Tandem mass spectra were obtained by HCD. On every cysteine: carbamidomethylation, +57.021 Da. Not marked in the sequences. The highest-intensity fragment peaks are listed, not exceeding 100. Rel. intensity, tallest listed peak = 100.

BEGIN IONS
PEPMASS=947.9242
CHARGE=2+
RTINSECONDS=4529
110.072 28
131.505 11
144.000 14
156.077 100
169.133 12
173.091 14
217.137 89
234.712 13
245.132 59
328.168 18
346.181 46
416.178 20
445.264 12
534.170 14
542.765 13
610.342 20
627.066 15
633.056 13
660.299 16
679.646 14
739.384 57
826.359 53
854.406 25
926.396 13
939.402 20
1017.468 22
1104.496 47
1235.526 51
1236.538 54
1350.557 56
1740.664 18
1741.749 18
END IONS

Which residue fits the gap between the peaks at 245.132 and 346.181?
Subtraction gives 101.049, which matches the residue mass of threonine (T) (101.048).

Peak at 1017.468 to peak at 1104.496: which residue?
The distance between the peaks is 87.028, which fits the residue mass of serine (S), 87.032.

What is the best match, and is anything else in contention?
MLTAQDMSYDEARNLH, 99%

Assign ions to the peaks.
156.077 is y1 +H, 610.342 is y5, 739.384 is y6 +E, 854.406 is y7 +D, 1017.468 is y8 +Y, 1104.496 is y9 +S, 1235.526 is y10 +M, 1350.557 is y11 +D, 245.132 is b2 +ML, 346.181 is b3 +T, 660.299 is b6 +AQD, 328.168 is b3-18, 217.137 is a2, 939.402 is p-17^2+, 173.091 is internal-TA, 416.178 is internal-TAQD, 110.072 is H immonium, 1236.538 is y10 iso1

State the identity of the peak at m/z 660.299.
m/z 660.299 is labelled b6, which refers to the first 6 residues (MLTAQD), charge 1+.

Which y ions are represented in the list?
y1, y5, y6, y7, y8, y9, y10 and y11.